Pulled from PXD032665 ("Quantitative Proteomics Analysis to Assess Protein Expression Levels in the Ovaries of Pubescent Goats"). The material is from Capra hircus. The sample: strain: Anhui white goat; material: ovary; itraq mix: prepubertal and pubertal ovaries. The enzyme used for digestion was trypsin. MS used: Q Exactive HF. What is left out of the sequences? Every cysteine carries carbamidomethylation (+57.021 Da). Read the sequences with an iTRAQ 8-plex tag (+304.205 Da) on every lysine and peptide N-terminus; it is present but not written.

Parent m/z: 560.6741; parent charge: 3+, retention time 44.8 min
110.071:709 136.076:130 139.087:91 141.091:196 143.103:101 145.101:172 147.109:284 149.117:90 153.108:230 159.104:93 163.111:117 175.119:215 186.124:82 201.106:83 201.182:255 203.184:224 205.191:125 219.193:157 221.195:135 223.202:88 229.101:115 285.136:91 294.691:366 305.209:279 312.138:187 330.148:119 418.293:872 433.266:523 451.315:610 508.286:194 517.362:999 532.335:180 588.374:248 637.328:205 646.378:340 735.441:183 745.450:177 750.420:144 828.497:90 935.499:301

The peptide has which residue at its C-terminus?
K, that is, lysine.

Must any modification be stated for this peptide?
None to report.

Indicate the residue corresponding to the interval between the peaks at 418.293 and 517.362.
They sit 99.069 apart, and that matches valine (V) (residue mass 99.068).

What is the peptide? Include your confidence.
LVPMTVFHK - 99%

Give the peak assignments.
{"517.362": "b2", "418.293": "b1", "110.071": "immonium H", "451.315": "y1", "294.691": "y2²⁺", "305.209": "cleaved tag", "588.374": "y2", "312.138": "PMT-H2O internal", "735.441": "y3", "745.450": "b4", "330.148": "PMT internal", "229.101": "PM internal", "828.497": "b5-H2O", "201.106": "PM-CO internal"}